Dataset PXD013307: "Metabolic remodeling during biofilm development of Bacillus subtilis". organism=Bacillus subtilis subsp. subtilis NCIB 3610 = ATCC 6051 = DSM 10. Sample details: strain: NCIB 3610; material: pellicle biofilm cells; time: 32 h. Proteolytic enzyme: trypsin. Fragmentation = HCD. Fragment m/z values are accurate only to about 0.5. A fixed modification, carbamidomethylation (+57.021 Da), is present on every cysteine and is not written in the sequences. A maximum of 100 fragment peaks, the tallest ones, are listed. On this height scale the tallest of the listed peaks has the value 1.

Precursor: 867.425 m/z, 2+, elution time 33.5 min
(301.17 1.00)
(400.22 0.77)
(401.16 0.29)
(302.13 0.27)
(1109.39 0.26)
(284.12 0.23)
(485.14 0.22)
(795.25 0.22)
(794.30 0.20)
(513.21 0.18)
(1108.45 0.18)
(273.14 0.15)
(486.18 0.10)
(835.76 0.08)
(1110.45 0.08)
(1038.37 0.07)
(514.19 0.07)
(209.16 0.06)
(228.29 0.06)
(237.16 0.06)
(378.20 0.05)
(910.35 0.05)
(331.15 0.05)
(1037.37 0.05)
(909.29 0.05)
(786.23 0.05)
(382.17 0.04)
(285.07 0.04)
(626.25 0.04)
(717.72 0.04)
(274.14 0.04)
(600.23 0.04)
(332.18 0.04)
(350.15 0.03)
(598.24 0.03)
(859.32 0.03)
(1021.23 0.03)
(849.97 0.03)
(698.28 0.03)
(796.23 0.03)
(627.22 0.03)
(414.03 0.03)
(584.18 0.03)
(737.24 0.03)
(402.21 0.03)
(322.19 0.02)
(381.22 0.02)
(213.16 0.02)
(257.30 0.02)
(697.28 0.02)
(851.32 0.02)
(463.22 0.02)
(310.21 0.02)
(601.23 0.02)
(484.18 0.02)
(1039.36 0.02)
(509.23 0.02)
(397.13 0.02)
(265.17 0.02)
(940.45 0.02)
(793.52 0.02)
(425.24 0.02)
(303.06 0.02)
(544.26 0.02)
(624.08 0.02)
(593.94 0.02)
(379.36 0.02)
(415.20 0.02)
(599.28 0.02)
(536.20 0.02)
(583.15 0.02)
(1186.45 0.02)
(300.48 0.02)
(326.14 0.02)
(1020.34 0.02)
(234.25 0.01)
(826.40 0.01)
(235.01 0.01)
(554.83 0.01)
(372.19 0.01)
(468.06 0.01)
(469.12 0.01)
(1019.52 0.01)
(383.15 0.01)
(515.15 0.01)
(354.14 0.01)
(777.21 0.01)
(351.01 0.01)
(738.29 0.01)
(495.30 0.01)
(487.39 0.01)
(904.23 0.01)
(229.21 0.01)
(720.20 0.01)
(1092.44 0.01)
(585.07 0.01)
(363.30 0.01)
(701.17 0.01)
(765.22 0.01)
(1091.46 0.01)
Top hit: YHVIIAQDGHDYFR
Probability correct: 99%
Modified residues: none; Formula: C80H112N22O22; Monoisotopic mass: 1732.8322 Da; Explained intensity: 54%; Cleavages seen: 11 of 13; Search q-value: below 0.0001; From protein: Uncharacterized protein YjcH (yjcH, O31630); Protein positions: 38-51; Species: Bacillus subtilis
Explained peaks: {"273.14": "a2", "301.17": "b2", "322.19": "y2", "382.17": "b3-18", "383.15": "b3-18 iso1", "400.22": "b3", "401.16": "b3 iso1", "485.14": "y3", "513.21": "b4", "514.19": "b4 iso1", "598.24": "a5", "600.23": "y4", "601.23": "y4 iso1", "626.25": "b5", "697.28": "b6", "737.24": "y5", "738.29": "y5 iso1", "794.30": "y6", "909.29": "y7", "1037.37": "y8", "1108.45": "y9"}